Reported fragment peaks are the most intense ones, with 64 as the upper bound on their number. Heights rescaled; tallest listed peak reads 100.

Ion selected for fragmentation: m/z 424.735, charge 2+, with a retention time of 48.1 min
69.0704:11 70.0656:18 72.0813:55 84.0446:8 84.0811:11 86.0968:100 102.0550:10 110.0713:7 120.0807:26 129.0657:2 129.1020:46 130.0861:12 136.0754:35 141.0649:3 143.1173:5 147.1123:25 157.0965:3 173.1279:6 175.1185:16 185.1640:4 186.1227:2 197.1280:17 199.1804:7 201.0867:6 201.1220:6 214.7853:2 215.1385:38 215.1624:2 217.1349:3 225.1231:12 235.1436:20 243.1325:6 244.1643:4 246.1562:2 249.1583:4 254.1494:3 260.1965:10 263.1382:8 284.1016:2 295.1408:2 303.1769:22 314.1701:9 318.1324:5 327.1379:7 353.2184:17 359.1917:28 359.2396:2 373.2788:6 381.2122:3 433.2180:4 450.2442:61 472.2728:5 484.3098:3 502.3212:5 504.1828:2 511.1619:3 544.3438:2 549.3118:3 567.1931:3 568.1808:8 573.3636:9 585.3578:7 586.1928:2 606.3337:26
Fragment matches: 72.08 = imm(V), 84.04 = imm(E-H2O), 86.10 = imm(L/I), 102.06 = a1, 120.08 = imm(F), 129.07 = int(GA), 129.10 = int(GV-CO), 157.10 = int(GV), 175.12 = y1, 215.14 = a2, 225.12 = b2-H2O, 243.13 = b2, 246.16 = y2, 303.18 = y3, 381.21 = b4-H2O, 433.22 = y4-NH3, 450.24 = y4, 549.31 = y5, 606.33 = y6
Best hit: ELGVFGAR
Confidence in the match: high
Alternatives: none
Calculated monoisotopic mass: 847.4552 Da; Bonds covered: 6 of 7; Protein's organism: Nasonia vitripennis; Measured neutral mass: 847.455 Da; Residues the ladder does not order: E1-L2

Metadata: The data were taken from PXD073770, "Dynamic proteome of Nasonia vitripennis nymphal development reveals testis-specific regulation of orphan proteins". Taxon: Nasonia vitripennis. Proteolysis: trypsin. Mass spectrometer used: Q Exactive HF.